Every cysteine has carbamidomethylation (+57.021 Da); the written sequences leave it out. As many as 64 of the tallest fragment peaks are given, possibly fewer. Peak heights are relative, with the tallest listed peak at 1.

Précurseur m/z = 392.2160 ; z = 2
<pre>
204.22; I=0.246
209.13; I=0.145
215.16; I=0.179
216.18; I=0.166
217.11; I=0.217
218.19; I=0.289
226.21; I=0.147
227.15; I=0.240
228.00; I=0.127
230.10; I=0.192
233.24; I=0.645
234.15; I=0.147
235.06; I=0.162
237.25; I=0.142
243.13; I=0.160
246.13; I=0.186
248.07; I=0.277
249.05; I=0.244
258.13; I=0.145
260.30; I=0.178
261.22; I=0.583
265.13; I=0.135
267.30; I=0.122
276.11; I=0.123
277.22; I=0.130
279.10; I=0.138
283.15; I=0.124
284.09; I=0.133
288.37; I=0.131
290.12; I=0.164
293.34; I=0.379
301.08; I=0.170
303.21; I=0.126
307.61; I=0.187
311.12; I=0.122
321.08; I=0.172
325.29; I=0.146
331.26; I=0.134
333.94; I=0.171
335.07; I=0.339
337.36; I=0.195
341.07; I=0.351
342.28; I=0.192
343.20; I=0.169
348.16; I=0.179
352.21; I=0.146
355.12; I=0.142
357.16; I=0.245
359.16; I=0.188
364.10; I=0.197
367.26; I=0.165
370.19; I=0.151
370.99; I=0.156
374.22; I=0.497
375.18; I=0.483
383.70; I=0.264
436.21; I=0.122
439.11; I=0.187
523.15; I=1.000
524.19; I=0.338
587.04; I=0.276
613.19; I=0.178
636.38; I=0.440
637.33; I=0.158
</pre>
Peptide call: FLSTSTK 0.99
Mods: none | Mass error: +0.0 ppm | Share of listed intensity explained: 28% | Backbone bonds with an ion: 5 of 6 | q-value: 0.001 | Source protein: Large ribosomal subunit protein bL31B (rpmE2, O34967) | Location: 23-29 | Taxon: Bacillus subtilis | Stretches of unproven order: T6-K7
Assigned peaks:
mz,ion
523.15,y5
233.24,a2
261.22,b2
636.38,y6
335.07,y3
524.19,y5 iso1
248.07,y2
348.16,b3
243.13,b2-H2O
436.21,y4

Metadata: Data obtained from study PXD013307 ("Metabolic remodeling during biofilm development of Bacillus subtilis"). Taxon: Bacillus subtilis subsp. subtilis NCIB 3610 = ATCC 6051 = DSM 10. Sample conditions: strain: NCIB 3610; material: pellicle biofilm cells; time: 28 h. Proteins were subjected to digestion with trypsin. Fragmentation method: HCD. Fragments were measured at unit resolution, so match them within 0.5 m/z.